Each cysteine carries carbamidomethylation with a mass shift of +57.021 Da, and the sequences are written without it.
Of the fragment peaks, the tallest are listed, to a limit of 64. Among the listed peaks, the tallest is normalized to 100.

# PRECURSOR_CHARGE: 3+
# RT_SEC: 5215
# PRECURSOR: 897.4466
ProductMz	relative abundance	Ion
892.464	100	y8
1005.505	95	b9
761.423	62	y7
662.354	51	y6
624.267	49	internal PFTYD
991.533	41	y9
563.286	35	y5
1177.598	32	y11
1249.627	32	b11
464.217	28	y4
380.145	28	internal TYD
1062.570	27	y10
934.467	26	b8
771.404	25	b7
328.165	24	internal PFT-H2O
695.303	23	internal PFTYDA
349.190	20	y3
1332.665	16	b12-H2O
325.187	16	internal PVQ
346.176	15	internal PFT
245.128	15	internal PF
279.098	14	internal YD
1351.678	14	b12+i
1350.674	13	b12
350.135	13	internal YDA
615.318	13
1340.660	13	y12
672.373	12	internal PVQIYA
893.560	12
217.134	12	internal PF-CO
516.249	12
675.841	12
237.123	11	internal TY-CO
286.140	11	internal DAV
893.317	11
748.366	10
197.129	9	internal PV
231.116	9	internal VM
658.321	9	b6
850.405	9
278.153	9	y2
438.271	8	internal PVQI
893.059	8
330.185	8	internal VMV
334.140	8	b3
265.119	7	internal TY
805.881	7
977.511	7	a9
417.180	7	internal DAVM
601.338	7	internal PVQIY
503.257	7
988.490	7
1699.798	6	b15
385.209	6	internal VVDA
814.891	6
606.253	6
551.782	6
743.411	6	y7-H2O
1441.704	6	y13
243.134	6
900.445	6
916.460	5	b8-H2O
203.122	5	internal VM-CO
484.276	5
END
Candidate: FN(+0.98)APVQIYAPFTYDAVMVVVDAMK
Chance of being right: 95%
Lower-ranked matches: none close
Elemental formula: C126H188N26O35S2
Calculated monoisotopic mass: 2689.3172 Da
Mass error: +0.3 ppm
Share of listed intensity explained: 87%
Protein match: ABC-type transporter, periplasmic component: HAAT family (livK2, Q0K7B6)
Organism: Cupriavidus necator

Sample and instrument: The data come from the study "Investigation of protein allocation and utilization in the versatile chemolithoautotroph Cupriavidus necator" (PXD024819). The sample was sourced from Cupriavidus necator H16. Recorded for this sample: strain: H16 (DSM 428); genome: GCA_000009285.2; material: whole cells; setting: chemostat steady state; medium: minimal medium, ammonium limitation (fructose carbon source); dilution rate: 0.25 per hour. Proteins were subjected to digestion with trypsin. These are HCD spectra acquired on Q Exactive HF.